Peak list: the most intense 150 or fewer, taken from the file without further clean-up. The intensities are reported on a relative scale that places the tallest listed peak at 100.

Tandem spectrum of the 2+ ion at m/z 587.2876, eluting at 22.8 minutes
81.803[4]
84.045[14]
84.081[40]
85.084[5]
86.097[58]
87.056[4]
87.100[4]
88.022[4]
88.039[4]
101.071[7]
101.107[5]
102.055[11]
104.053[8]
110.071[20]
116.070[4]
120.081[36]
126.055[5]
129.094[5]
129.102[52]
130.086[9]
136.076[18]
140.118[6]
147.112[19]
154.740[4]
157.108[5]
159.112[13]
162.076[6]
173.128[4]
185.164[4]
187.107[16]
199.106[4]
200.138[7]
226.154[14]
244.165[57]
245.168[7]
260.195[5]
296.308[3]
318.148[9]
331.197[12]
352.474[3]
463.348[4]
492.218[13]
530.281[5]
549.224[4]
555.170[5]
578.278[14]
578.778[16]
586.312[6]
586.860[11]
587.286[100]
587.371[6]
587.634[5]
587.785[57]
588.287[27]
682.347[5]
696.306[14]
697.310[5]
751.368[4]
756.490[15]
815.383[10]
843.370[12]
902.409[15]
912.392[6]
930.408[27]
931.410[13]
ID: RGYDGFFSPK
Conf.: almost certain, 99%
Modified residues: none
Chemical formula: C55H76N14O15
Monoisotopic mass: 1172.5615 Da
From protein: CCR4-NOT transcription complex subunit 6-like (CNOT6L, Q96LI5)
Position in protein: 257-266
Observed mass: 1172.561 Da
Identified fragments: precursor²⁺ 587.286, y2 244.165, precursor²⁺ 13C 587.785, y1-H2O 129.102, imm(K-NH3) 84.081, imm(F) 120.081, b8 930.408, precursor²⁺ 13C2 588.287, y1 147.112, imm(Y) 136.076, precursor-NH3²⁺ 578.778, a8 902.409, y2-H2O 226.154, b6 696.306, precursor-H2O²⁺ 578.278, b4 492.218, b8 13C 931.410, y3 331.197, b7 843.370, a7 815.383, y1-NH3 130.086, y2 13C 245.168, b8-H2O 912.392, b6 13C 697.310, y6 682.347, imm(K-NH3) 13C 85.084, imm(K) 101.107, imm(D) 88.039

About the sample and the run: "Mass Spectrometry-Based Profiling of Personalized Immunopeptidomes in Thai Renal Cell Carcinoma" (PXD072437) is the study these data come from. The sample under study is from Homo sapiens. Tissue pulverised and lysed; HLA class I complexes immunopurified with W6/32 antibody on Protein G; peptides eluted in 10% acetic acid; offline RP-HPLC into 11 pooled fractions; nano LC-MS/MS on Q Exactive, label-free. Sample conditions: material: kidney tumour tissue; clinical group: renal cell carcinoma; extract: HLA class I immunopeptides (W6/32 immunoprecipitation); fraction: 3. Measurement was carried out with no protease digestion. Spectra were acquired on Q Exactive HF.